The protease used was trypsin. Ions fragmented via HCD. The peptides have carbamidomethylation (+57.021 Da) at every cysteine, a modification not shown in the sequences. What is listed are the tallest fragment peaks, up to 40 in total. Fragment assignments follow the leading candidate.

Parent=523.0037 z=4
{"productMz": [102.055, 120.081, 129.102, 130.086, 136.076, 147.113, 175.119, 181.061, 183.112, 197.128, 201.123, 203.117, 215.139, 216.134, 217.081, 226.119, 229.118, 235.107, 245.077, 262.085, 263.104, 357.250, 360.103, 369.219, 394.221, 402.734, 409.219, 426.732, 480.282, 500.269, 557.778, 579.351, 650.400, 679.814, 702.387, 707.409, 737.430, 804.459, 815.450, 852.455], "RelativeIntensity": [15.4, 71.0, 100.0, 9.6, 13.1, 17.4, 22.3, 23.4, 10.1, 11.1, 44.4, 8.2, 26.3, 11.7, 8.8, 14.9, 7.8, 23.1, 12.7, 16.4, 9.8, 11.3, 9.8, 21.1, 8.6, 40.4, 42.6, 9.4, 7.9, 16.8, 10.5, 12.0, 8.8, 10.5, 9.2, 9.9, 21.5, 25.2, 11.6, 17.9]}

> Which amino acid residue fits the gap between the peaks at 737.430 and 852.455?
With a residue mass of 115.027, aspartate (D) matches the gap of 115.025.

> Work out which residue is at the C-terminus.
R, arginine.

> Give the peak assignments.
175.119 y1
409.219 y3
650.400 y5
737.430 y6
369.219 y6++
852.455 y7
426.732 y7++
500.269 y8++
557.778 y9++
679.814 y11++
262.085 b2
360.103 DED internal
102.055 E immonium
120.081 F immonium

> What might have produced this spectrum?
1. NM[Oxidation]IKEVDEDFDSKLSFR: 99%